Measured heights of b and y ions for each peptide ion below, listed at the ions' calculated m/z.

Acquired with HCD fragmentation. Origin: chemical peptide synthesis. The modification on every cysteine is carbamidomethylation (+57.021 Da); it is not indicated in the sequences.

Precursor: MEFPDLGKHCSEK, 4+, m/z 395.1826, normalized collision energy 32
147.113 77 y1
261.090 99 b2
276.155 8 y2
320.164 5 y8^3
330.642 29 y5^2
363.187 25 y3
390.857 62 y10^3
394.690 13 y6^2
408.159 33 b3
423.200 96 y7^2
479.742 74 y8^2
505.212 13 b4
523.218 63 y4
528.253 15 b9^2
537.256 66 y9^2
585.782 85 y10^2
620.238 3 b5
659.316 4 y11^2
660.277 100 y5
788.372 10 y6
845.393 45 y7
958.477 17 y8
1055.498 3 b9
1073.504 14 y9

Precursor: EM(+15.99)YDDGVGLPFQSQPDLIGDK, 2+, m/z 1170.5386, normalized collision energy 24
262.140 2 y2
277.085 4 b2
319.161 19 y3
432.245 6 y4
440.149 4 b3
545.329 4 y5
670.202 4 b5
757.409 31 y7
826.292 11 b7
883.314 4 b8
885.468 6 y8
950.968 4 y18^2
972.500 13 y9
996.398 30 b9
1032.500 17 y19^2
1100.558 6 y10
1247.627 4 y11
1344.679 100 y12
1368.578 4 b12
1457.763 6 y13
1514.785 30 y14
1583.668 6 b14
1670.875 7 y16
1900.929 2 y18

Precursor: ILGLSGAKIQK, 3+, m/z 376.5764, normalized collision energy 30
147.113 16 y1
227.175 11 b2
275.171 7 y2
284.197 5 b3
322.708 8 y6^2
366.224 38 y7^2
388.255 16 y3
422.766 15 y8^2
451.277 35 y9^2
507.819 22 y10^2
516.350 9 y4
587.388 6 y5
644.409 34 y6
731.441 100 y7
740.466 6 b8
844.525 5 y8
901.547 14 y9

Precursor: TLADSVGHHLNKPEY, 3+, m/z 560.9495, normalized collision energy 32
182.081 24 y1
215.139 51 b2
286.176 4 b3
311.124 4 y2
408.177 68 y3
450.732 5 y7^2
519.262 8 y8^2
536.271 11 y4
547.773 8 y9^2
597.307 6 y10^2
637.336 1 b12^2
640.823 23 y11^2
644.325 3 b7
650.314 8 y5
698.336 23 y12^2
733.855 100 y13^2
763.398 7 y6
790.397 7 y14^2
900.457 11 y7
1037.516 2 y8
1094.538 5 y9
1193.606 1 y10

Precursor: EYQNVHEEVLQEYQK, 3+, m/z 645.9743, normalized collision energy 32
147.113 60 y1
275.171 35 y2
421.172 20 b3
438.235 69 y3
567.277 62 y4
651.820 85 y10^2
695.336 100 y5
701.354 30 y11^2
758.376 77 y12^2
808.420 100 y6
822.405 51 y13^2
907.488 34 y7
1029.427 19 b8
1036.531 37 y8
1165.573 44 y9
1302.632 22 y10

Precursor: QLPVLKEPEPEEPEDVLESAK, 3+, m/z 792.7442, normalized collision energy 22
242.150 32 b2
305.182 1 y3
494.253 18 y9^2
517.798 1 b9^2
547.309 2 y5
558.775 1 y10^2
646.377 1 y6
671.822 31 y12^2
695.367 2 b12^2
761.404 1 y7
784.870 4 y14^2
849.391 1 y15^2
890.447 1 y8
913.439 7 y16^2
969.981 6 y17^2
987.499 19 y9
1019.515 4 y18^2
1034.588 5 b9
1068.041 100 y19^2
1116.542 4 y10
1245.584 1 y11
1342.637 4 y12
1389.726 1 b12
1568.733 2 y14

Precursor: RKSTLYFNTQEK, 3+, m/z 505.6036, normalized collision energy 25
147.113 6 y1
276.155 5 y2
293.687 17 b5^2
310.156 2 y5^2
372.235 3 b3
375.219 23 b6^2
383.690 18 y6^2
404.214 3 y3
448.753 12 b7^2
465.222 22 y7^2
473.283 7 b4
505.262 38 y4
505.775 5 b8^2
521.764 1 y8^2
556.298 4 b9^2
586.367 32 b5
619.305 70 y5
684.849 8 b11^2
749.430 24 b6
766.373 100 y6
896.499 3 b7
929.436 43 y7
1042.520 2 y8

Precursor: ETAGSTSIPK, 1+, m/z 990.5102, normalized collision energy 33
147.113 6 y1
231.098 6 b2
244.166 100 y2
302.135 3 b3
357.250 16 y3
359.156 8 b4
444.282 14 y4
446.188 24 b5
545.329 12 y5
547.236 12 b6
632.361 5 y6
634.268 24 b7
689.383 8 y7
747.352 10 b8
760.420 4 y8

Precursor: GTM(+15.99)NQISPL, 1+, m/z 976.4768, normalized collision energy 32
229.155 37 y2
306.112 31 b3
316.187 21 y3
420.155 70 b4
548.213 100 b5
661.297 40 b6
748.329 35 b7

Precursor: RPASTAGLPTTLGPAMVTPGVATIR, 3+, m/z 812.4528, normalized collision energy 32
175.119 14 y1
357.219 11 y7^2
377.714 5 b8^2
389.251 2 y3
407.743 5 y8^2
412.230 2 b4
426.240 9 b9^2
460.288 6 y4
476.764 2 b10^2
527.288 7 b11^2
559.356 3 y5
583.830 2 b12^2
584.315 7 b6
606.842 5 y12^2
612.341 11 b13^2
616.378 7 y6
641.337 15 b7
660.867 5 b14^2
696.386 15 b15^2
713.430 96 y7
754.421 100 b8
814.478 82 y8
913.547 68 y9
952.521 9 b10
1044.587 38 y10
1053.569 23 b11
1115.624 13 y11
1166.653 32 b12
1212.677 52 y12
1223.674 61 b13
1269.698 46 y13
1382.782 3 y14
1391.764 3 b15
1522.805 2 b16

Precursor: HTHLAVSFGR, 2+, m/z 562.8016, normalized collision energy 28
175.119 6 y1
232.140 4 y2
239.114 81 b2
376.173 6 b3
379.209 3 y3
443.748 41 y8^2
466.241 13 y4
489.257 10 b4
494.272 40 y9^2
560.294 4 b5
565.309 14 y5
636.346 46 y6
659.362 4 b6
746.394 1 b7
749.430 43 y7
886.489 100 y8
987.537 19 y9

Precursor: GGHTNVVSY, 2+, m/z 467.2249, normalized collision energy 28
182.081 65 y1
252.109 4 b3
269.113 100 y2
283.638 4 b6^2
333.172 2 b7^2
353.157 5 b4
368.182 3 y3
376.688 5 b8^2
467.200 8 b5
566.268 48 b6
665.337 30 b7
752.369 9 b8